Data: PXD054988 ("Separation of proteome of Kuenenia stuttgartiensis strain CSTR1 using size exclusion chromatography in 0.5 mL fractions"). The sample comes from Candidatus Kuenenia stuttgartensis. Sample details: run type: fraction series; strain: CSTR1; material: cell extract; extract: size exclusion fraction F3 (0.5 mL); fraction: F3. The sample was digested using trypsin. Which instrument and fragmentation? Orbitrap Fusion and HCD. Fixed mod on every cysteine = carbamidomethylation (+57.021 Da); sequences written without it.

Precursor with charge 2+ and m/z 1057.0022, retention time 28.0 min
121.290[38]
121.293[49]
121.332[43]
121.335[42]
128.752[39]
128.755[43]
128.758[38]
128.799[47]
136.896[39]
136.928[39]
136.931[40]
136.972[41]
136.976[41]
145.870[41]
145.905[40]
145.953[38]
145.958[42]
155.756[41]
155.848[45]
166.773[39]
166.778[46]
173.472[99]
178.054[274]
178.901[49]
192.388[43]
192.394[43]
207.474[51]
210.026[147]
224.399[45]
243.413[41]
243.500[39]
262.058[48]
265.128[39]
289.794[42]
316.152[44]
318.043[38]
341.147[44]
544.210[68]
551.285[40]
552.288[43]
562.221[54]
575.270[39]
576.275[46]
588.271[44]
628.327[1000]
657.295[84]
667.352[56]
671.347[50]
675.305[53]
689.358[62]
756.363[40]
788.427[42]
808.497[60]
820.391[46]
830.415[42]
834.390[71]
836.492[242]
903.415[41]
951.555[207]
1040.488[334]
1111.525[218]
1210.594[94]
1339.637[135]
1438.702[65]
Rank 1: SVEMDLVEVAPEADPPVCR 0.90
Elemental formula: C89H145N23O32S2; Precursor error: +1.5 ppm
Ions assigned: y(5) 628.33, y(9) 1040.49, y(10) 1111.53, y(11) 1210.59, y(12) 1339.64, y(13) 1438.70, b(3) 316.15, b(5) 562.22, b(6) 675.31, b(8) 903.42, b(5)-H2O 544.21, b(6)-H2O 657.30, b(7)-H2O 756.36